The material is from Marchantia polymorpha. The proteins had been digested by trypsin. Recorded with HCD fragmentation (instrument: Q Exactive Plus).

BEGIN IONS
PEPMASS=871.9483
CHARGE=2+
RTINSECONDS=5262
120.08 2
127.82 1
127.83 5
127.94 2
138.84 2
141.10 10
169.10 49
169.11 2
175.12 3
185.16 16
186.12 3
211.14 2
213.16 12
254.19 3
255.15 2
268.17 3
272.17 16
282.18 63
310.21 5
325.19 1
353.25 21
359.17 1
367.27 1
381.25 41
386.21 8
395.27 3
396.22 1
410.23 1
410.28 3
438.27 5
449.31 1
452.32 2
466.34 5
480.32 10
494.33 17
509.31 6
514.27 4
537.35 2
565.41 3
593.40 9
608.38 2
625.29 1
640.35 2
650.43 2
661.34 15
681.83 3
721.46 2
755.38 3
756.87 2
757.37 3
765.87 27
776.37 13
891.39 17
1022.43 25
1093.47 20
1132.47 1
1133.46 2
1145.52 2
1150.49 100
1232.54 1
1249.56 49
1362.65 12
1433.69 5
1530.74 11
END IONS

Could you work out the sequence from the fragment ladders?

The precursor m/z of 871.9483 at charge 2+ translates to a neutral mass of 1741.882 Da.

y series (read from the C-terminus; start 19.018, water plus a proton):
y1 175.12: +156.10 = R
y2 272.17: +97.05 = P
y3 386.21: +114.04 = N
y4 514.27: +128.06 = Q
y5 661.34: +147.07 = F
y6 776.37: +115.03 = D
y7 891.39: +115.02 = D
y8 1022.43: +131.04 = M
y9 1093.47: +71.04 = A
y10 1150.49: +57.02 = G
y11 1249.56: +99.07 = V
y12 1362.65: +113.09 = L/I
y13 1433.69: +71.04 = A
y14 1530.74: +97.05 = P
Remainder from the last y ion to MH+: 212.15 = a gap that could be L/I + V

b series, read from the N-terminus, starting from a proton (1.007):
b2 213.16: +212.15 = a gap that could be L/I + V
b3 310.21: +97.05 = P
b4 381.25: +71.04 = A
b5 494.33: +113.08 = L/I
b6 593.40: +99.07 = V
b7 650.43: +57.03 = G
b8 721.46: +71.03 = A

So far the sequence reads [212.15 Da]PALVGAMDDFQNPR, with masses in place of the unread parts. I and L are not distinguished.

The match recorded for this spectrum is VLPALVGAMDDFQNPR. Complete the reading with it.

Gap 212.15 -> VL (212.152)
Its calculated mass is 1741.882 Da, and the precursor gives 1741.882.

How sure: 0.99
Ions assigned: 175.12 = y1, 272.17 = y2, 386.21 = y3, 514.27 = y4, 661.34 = y5, 776.37 = y6, 891.39 = y7, 1022.43 = y8, 1093.47 = y9, 1150.49 = y10, 1249.56 = y11, 1362.65 = y12, 681.83 = y12(2+), 1433.69 = y13, 1530.74 = y14, 765.87 = y14(2+), 213.16 = b2, 310.21 = b3, 381.25 = b4, 494.33 = b5, 593.40 = b6, 650.43 = b7, 721.46 = b8, 255.15 = y2-17, 1133.46 = y10-17, 1232.54 = y11-17, 756.87 = y14-18(2+), 185.16 = a2, 353.25 = a4, 466.34 = a5, 565.41 = a6, 141.10 = internal PA-28, 169.10 = internal PA, 211.14 = internal LP, 282.18 = internal LPA, 359.17 = internal VGAM, 395.27 = internal LPAL, 438.27 = internal PALVG, 509.31 = internal PALVGA, 120.08 = F immonium, 757.37 = y14-18(2+) isotope